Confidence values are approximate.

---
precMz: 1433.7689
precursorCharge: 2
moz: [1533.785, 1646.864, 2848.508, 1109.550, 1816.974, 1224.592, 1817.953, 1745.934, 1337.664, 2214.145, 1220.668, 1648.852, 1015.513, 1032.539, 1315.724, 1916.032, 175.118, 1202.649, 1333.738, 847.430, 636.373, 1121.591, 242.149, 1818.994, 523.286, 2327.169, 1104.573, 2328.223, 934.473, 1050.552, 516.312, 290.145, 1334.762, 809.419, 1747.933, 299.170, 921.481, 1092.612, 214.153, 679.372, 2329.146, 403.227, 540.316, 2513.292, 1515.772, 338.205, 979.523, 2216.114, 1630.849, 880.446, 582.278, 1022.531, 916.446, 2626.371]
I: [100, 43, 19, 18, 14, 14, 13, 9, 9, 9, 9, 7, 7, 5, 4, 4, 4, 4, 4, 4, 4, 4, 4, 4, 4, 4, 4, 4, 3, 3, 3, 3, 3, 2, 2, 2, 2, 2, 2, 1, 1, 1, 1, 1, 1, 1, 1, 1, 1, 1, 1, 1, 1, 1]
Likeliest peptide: QILGQLD[-18.0106]GGSVAVLPVIDSTNQYLLDR (moderate); else QILGQLDGGS[-18.0106]VAVLPVIDSTNQYLLDR (very weak)
Annotation (first sequence): 175.12 = y1; 214.15 = a2; 242.15 = b2; 290.15 = y2; 299.17 = LGQ internal; 338.21 = b3-NH3; 403.23 = y3; 516.31 = y4; 523.29 = b5-NH3; 540.32 = b5; 636.37 = b6-NH3; 679.37 = y5; 847.43 = b9-NH3; 921.48 = y7; 934.47 = b10-NH3; 1022.53 = y8; 1032.54 = b11-H2O; 1050.55 = b11; 1104.57 = b12-NH3; 1109.55 = y9; 1121.59 = b12; 1202.65 = b13-H2O; 1220.67 = b13; 1224.59 = y10; 1315.72 = b14-H2O; 1333.74 = b14; 1337.66 = y11; 1515.77 = y13-H2O; 1533.79 = y13; 1646.86 = y14; 1745.93 = y15; 1816.97 = y16; 1916.03 = y17; 2214.15 = y21

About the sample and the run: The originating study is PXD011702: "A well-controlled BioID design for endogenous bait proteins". Organism of origin: Homo sapiens. Recorded for this sample: strain: HCT116; material: cells; treatment: doxorubicin and biotin; dose: doxorubicin 1 µM; biotin 50 µM; time: 24 h; medium: McCoy's 5A with dialyzed FBS; extract: streptavidin enrichment of biotinylated proteins. Proteins were proteolysed with trypsin. The peptides were measured on Q Exactive. Fragments with a clear isotope pattern were recalculated as singly charged ions.